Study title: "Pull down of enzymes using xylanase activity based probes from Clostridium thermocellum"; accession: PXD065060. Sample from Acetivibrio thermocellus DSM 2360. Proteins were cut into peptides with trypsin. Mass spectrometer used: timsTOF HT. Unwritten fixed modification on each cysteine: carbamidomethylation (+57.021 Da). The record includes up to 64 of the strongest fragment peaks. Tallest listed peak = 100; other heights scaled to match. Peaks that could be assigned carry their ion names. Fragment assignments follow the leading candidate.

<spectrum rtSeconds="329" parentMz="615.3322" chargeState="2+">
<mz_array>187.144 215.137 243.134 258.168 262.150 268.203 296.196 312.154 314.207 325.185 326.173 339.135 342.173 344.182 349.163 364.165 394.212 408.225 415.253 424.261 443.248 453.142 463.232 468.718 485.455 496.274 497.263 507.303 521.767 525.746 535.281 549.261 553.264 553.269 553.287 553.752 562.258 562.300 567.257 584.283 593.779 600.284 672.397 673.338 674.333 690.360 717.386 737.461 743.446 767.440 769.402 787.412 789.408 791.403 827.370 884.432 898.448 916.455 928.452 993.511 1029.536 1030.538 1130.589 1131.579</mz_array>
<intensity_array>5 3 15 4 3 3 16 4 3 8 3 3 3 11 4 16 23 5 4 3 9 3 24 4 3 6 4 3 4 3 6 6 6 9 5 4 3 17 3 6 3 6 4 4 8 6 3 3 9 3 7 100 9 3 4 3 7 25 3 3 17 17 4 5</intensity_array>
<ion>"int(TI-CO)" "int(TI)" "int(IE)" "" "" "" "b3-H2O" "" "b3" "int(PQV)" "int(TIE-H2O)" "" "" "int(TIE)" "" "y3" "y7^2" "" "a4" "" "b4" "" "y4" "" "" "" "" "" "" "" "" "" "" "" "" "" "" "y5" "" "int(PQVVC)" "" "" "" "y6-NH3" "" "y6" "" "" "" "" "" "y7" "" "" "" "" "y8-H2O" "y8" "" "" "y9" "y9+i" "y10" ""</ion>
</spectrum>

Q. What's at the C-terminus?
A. Lysine, written K.

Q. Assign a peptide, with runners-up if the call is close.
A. VTIEPQVVCGK
Conf.: 99%